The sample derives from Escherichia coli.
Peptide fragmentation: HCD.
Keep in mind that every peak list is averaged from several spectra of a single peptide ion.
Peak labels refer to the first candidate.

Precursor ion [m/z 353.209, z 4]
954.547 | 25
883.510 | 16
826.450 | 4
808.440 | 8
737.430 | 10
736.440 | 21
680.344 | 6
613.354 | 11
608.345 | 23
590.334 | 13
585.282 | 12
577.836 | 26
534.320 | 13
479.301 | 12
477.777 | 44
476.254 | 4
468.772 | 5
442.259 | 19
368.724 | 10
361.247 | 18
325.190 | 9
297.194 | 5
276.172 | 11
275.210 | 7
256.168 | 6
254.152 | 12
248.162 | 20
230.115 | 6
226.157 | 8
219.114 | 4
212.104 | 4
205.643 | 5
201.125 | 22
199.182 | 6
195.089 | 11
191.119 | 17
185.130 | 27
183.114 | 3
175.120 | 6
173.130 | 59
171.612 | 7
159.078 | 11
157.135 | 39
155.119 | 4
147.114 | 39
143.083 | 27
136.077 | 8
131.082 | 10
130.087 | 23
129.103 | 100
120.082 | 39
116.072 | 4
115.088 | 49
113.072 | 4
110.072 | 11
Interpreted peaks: {"147.114": "y1+", "275.210": "y2+", "479.301": "y4+", "608.345": "y5+", "736.440": "y6+", "368.724": "y6++", "883.510": "y7+", "442.259": "y7++", "954.547": "y8+", "477.777": "y8++", "534.320": "y9++", "577.836": "y10++", "613.354": "y11++", "185.130": "b2+", "256.168": "b3+", "129.103": "y1-H2O+", "130.087": "y1-NH3+", "590.334": "y5-H2O+", "468.772": "y8-H2O++", "325.190": "b4-H2O+", "157.135": "a2+", "115.088": "int. AA-CO", "131.082": "int. AS-CO", "143.083": "int. AA", "159.078": "int. AS", "173.130": "int. SI-CO", "183.114": "int. SI-H2O", "191.119": "int. AF-CO", "201.125": "int. SI", "212.104": "int. AAS-H2O", "219.114": "int. AF", "230.115": "int. AAS", "276.172": "int. FK", "476.254": "int. AFKE", "120.082": "F immonium"}
Sequence: LAASIAFKEGFKK, probability 99%
Modified residues: none | Elemental formula: C67H108N16O17 | Calculated mass: 1408.8078 Da | Matched intensity: 82% | Cleavages seen: 10 of 12 | Species: Escherichia coli | Residues whose order the peaks leave open: L1-A2, G10-F11